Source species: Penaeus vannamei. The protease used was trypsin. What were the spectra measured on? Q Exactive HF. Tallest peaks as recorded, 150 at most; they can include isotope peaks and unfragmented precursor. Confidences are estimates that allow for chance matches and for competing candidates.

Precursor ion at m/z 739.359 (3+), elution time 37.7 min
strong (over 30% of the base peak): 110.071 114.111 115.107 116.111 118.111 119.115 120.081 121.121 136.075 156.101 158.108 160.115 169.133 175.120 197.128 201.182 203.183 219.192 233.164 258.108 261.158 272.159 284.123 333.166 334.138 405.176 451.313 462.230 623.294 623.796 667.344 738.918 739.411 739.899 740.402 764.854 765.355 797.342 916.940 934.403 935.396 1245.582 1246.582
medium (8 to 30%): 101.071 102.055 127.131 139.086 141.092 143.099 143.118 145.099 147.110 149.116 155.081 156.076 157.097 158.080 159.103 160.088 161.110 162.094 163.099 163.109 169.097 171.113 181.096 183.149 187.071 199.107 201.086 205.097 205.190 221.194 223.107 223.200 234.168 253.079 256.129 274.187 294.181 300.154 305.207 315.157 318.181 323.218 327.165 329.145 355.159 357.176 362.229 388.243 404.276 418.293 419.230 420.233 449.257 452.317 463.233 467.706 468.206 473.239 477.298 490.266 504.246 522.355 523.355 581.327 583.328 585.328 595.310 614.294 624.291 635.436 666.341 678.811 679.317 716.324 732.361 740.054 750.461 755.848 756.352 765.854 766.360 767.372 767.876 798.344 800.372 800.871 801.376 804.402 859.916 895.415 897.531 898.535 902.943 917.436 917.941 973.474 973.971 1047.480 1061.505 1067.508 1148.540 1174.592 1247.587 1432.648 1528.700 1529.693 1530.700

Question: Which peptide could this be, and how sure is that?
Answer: IFGEAVAPGEPTIHGYDASER (99%)

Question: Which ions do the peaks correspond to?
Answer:
- y1, 175.12
- y4, 462.23
- y7, 797.34
- y8, 934.40
- y8²⁺, 467.71
- y9, 1047.48
- y10, 1148.54
- y11, 1245.58
- y11²⁺, 623.29
- y13²⁺, 716.32
- y14, 1528.70
- y14²⁺, 764.85
- y15²⁺, 800.37
- b2, 261.16
- b3, 318.18
- y4-NH3²⁺, 223.11
- y11-H2O²⁺, 614.29
- y12-H2O²⁺, 678.81
- y14-H2O²⁺, 755.85
- a2, 233.16
- GEA internal, 258.11
- PGE internal, 284.12
- EAV internal, 300.15
- FGE internal, 334.14
- APGE internal, 355.16
- GEAV internal, 357.18
- FGEA internal, 405.18
- PGEPTI internal, 595.31
- immonium E, 102.06
- immonium H, 110.07
- immonium Y, 136.08
- reporter ion, 114.11
- reporter ion, 115.11
- reporter ion, 116.11
- reporter ion, 118.11
- reporter ion, 119.12
- reporter ion, 121.12
- a2 iso1, 234.17
- y4 iso1, 463.23
- y8²⁺ iso1, 468.21
- y11²⁺ iso1, 623.80
- y12-H2O²⁺ iso1, 679.32
- y14-H2O²⁺ iso1, 756.35
- y14²⁺ iso1, 765.36
- y14²⁺ iso2, 765.85
- y14²⁺ iso3, 766.36
- y7 iso1, 798.34
- y15²⁺ iso1, 800.87
- y15²⁺ iso2, 801.38
- y11 iso1, 1246.58
- y11 iso2, 1247.59
- y14 iso1, 1529.69
- y14 iso2, 1530.70

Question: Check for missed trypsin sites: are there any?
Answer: Missed sites: 0.